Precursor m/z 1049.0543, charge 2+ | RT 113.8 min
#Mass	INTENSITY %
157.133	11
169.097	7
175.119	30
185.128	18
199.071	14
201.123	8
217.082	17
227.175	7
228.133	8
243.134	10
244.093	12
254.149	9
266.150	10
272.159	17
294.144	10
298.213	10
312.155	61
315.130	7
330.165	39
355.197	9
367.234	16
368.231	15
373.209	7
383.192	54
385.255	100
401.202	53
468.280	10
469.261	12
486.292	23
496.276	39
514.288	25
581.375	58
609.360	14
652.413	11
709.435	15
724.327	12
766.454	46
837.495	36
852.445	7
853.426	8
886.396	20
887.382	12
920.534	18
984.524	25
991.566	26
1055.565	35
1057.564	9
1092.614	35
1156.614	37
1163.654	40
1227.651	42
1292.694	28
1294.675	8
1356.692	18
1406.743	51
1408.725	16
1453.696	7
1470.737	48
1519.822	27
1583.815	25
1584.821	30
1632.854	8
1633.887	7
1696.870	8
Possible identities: {"ESLALLNEATAM(+15.99)AGGAPVPIR": "almost certain, 99%"}
PTMs: oxidation on M12
Molecular formula: C90H153N25O30S
Calculated mass: 2096.0936 Da
Intensity explained: 88%
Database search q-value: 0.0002
Species: Chlorella vulgaris
Measured neutral mass: 2096.094 Da
Stretches of unproven order: E1-S2, P17-V18, P19-I20
Fragment assignments: 157.133 [int(LA-CO)] | 169.097 [int(AP)] | 175.119 [y1] | 185.128 [int(LA)] | 199.071 [b2-H2O] | 201.123 [int(SL)] | 217.082 [b2] | 227.175 [int(LL)] | 228.133 [int(LN)] | 244.093 [int(NE)] | 254.149 [int(SLA-H2O)] | 272.159 [int(SLA)] | 298.213 [int(LAL)] | 312.155 [b3-H2O] | 315.130 [int(NEA)] | 330.165 [b3] | 368.231 [y3-NH3] | 373.209 [a4] | 383.192 [b4-H2O] | 385.255 [y3] | 401.202 [b4] | 486.292 [a5] | 496.276 [b5-H2O] | 514.288 [b5] | 581.375 [y5] | 609.360 [b6-H2O] | 652.413 [y6] | 709.435 [y7] | 766.454 [y8] | 837.495 [y9] | 852.445 [b8-H2O] | 853.426 [b8-NH3] | 920.534 [y10-CH4SO] | 984.524 [y10] | 991.566 [y11-CH4SO] | 1055.565 [y11] | 1092.614 [y12-CH4SO] | 1156.614 [y12] | 1163.654 [y13-CH4SO] | 1227.651 [y13] | 1292.694 [y14-CH4SO] | 1356.692 [y14] | 1406.743 [y15-CH4SO] | 1453.696 [y15-NH3] | 1470.737 [y15] | 1519.822 [y16-CH4SO] | 1583.815 [y16] | 1584.821 [y16 13C]

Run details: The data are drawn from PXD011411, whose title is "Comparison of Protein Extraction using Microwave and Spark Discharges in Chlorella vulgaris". The sample comes from Chlorella vulgaris. Sample details: material: whole cells; treatment: spark discharge; extract: pellet; time: directly processed. Proteolysis: trypsin. Instrument and fragmentation method: Q Exactive, HCD.